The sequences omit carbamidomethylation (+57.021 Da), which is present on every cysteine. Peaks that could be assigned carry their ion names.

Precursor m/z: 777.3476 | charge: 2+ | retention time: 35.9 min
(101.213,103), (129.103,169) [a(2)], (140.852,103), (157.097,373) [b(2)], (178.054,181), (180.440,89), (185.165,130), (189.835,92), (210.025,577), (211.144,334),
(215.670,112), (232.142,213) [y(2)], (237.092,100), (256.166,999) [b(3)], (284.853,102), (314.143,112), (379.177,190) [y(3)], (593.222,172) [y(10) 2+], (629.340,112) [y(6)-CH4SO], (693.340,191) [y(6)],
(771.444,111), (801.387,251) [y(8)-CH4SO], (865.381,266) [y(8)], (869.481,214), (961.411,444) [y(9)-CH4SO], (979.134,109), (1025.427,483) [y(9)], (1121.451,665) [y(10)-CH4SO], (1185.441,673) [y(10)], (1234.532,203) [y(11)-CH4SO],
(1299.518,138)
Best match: GVVICCGDNTVM[+15.9949]GR
Chance of being right: 99%
PTMs: oxidation on M12 | Theoretical neutral mass: 1552.6796 Da | Mass error: +0.7 ppm | Matched intensity: 67% | Cleavages seen: 8 of 13 | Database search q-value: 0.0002 | Residues the ladder does not order: G1-V2, G7-D8, N9-V11, G13-R14

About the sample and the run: The digesting enzyme was trypsin. Mass spectrometer Q Exactive, fragmentation HCD.